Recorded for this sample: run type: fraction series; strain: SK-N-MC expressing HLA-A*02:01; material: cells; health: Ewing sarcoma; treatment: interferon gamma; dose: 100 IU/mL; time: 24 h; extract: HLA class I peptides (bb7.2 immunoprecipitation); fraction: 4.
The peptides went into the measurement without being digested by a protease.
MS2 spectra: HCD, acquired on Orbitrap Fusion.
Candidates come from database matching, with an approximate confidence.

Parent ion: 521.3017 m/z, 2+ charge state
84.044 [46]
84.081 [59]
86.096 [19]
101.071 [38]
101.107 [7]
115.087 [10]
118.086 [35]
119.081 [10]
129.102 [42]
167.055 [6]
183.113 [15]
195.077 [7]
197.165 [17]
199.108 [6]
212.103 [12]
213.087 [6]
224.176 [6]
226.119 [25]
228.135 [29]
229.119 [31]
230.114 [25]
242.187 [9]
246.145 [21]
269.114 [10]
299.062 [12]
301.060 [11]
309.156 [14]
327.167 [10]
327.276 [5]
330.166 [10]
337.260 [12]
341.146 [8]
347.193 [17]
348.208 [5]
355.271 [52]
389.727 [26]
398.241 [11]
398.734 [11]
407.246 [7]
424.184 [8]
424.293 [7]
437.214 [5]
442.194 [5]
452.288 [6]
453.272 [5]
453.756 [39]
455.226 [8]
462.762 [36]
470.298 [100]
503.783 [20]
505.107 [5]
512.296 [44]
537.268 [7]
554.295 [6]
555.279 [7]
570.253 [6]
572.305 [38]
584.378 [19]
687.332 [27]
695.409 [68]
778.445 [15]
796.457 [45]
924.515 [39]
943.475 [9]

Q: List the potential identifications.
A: KLIDPQTQV (99%)

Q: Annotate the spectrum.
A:
imm(Q-NH3) 84.044
imm(K-NH3) 84.081
imm(L/I) 86.096
imm(Q) 101.071
a(1) 101.107
y(1) 118.086
int. QT-H2O 212.103
int. DP 213.087
b(2)-H2O 224.176
int. PQ 226.119
y(2)-H2O 228.135
y(2)-NH3 229.119
int. QT 230.114
b(2) 242.187
y(2) 246.145
int. PQT-H2O 309.156
int. PQT 327.167
a(3) 327.276
y(3)-NH3 330.166
b(3)-H2O 337.260
int. DPQ 341.146
y(3) 347.193
b(6)(2+) 348.208
b(3) 355.271
b(7)-H2O(2+) 389.727
b(7)(2+) 398.734
int. DPQT 442.194
b(4)-H2O 452.288
b(4)-NH3 453.272
b(8)-H2O(2+) 453.756
int. PQTQ 455.226
b(8)(2+) 462.762
b(4) 470.298
parent-H2O(2+) 512.296
y(5)-H2O 554.295
y(5)-NH3 555.279
y(5) 572.305
y(6) 687.332
b(6) 695.409
b(7)-H2O 778.445
b(7) 796.457
b(8) 924.515

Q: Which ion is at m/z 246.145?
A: You are looking at y(2) at m/z 246.145, which corresponds to the last 2 residues (QV), charge 1+.